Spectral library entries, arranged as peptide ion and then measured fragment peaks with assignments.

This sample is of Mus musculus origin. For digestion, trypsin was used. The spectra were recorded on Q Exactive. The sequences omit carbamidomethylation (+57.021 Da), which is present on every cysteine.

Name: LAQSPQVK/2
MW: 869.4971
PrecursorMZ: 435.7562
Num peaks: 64
101.071 480 immonium Q
110.071 36
129.066 35
129.102 143 y1-18
130.086 86 y1-17
136.076 478
147.113 233 y1
157.133 999 a2
169.134 87
171.076 41
181.097 180
183.076 66
183.149 37
185.128 552 b2
197.129 22
198.087 41 internal-QS-18
199.071 47
200.102 114 internal-AQ
207.112 37
211.144 23
216.098 44 internal-QS
219.113 21
226.118 294 internal-PQ
236.150 98 y4(2+)
246.182 139 y2
262.140 47
295.140 40 internal-QSP-18
297.191 36
313.150 96 internal-QSP
313.187 61 b3
324.100 23
325.188 108 internal-PQV
326.178 24
334.690 372 y6-18(2+)
343.695 63 y6(2+)
357.214 49 y3-17
370.206 48 y7-18(2+)
370.701 47 y7-17(2+)
374.239 50 y3
379.214 245 y7(2+)
384.223 43
390.198 71
412.219 74 internal-SPQV
423.199 39
424.182 112
454.272 21
471.292 726 y4
522.267 45
523.256 19
540.307 65
546.287 203
558.325 654 y5
561.298 145
576.279 35
611.312 20
651.346 42
660.368 127
668.372 187 y6-18
669.357 554 y6-17
686.383 599 y6
706.318 91
739.409 41 y7-18
740.393 67 y7-17
757.420 770 y7
Probability correct: 99%

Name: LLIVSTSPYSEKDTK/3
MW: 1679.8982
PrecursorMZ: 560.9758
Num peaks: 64
110.072 64
120.081 42
129.102 153 y1-18
130.087 39 y1-17
136.076 69 immonium Y
147.113 98 y1
159.113 37 internal-VS-28
161.092 41 internal-ST-28
171.076 102 internal-ST-18
185.165 427 internal-IV-28
187.107 78 internal-VS
189.087 54 internal-ST
195.088 49
199.180 999 a2
202.082 68
213.160 209 internal-IV
227.175 779 b2
230.149 41 y2-18
233.129 30
248.160 429 y2
258.108 100
270.145 65
289.161 47
296.070 37
300.191 52 internal-IVS
304.042 36
314.080 36
340.259 101 b3
357.177 55
363.189 34 y3
388.231 60
470.264 31
484.240 289 y8(2+)
491.282 64 y4
501.314 38
503.318 70
518.745 36 y9-18(2+)
527.756 146 y9(2+)
578.279 88 y10(2+)
588.346 147
612.792 33 y11-18(2+)
621.795 349 y11(2+)
662.326 31 y12-18(2+)
671.330 304 y12(2+)
673.424 40
702.307 35
707.358 111 y6
717.387 64
720.319 73 internal-PYSEKD
727.872 167 y13(2+)
736.269 31
760.456 85
807.352 50
818.439 45
870.421 73 y7
949.456 38 y8-18
967.472 502 y8
995.434 83
1054.504 178 y9
1094.499 60
1154.632 31
1155.552 87 y10
1207.579 41
1242.586 255 y11
Probability correct: 99%

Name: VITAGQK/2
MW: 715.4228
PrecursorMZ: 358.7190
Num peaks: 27
129.102 52 y1-18
130.086 28 y1-17
147.113 64 y1
158.092 14
175.119 139
185.165 634 a2
196.144 17
197.128 36
213.160 234 b2
224.139 19
231.097 21
269.124 20
287.135 32
304.162 22
307.143 69
350.206 75 prec-17(2+)
361.183 12
363.187 75
388.183 37
405.209 245
420.228 33
460.252 18
476.270 33
486.264 23 y5-18
487.254 32 y5-17
504.277 999 y5
617.361 291 y6
Probability correct: 85%